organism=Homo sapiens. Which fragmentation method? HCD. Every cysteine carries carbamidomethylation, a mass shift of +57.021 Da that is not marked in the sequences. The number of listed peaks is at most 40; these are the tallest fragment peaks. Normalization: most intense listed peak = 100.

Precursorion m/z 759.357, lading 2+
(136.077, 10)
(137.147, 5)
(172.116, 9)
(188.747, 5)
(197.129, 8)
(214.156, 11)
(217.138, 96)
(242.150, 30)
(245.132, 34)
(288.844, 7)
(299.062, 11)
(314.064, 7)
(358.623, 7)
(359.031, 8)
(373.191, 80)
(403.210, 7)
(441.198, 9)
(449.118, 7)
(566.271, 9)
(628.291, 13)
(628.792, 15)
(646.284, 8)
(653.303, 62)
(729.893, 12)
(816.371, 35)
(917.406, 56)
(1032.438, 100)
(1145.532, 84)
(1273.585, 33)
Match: MIQIDTYSYNNR 99%
Mods: none
Molecular formula: C65H100N18O22S
From protein: Grainyhead-like protein 2 homolog (GRHL2, Q6ISB3)
Order taken from the database: M1-I2, N10-R12
Annotation:
136.077 → imm Y
214.156 → internal IQ-CO
217.138 → a2
242.150 → internal IQ
245.132 → b2
373.191 → b3
403.210 → y3
566.271 → y4
628.291 → y10-H2O++
628.792 → y10-NH3++
653.303 → y5
816.371 → y6
917.406 → y7
1032.438 → y8
1145.532 → y9
1273.585 → y10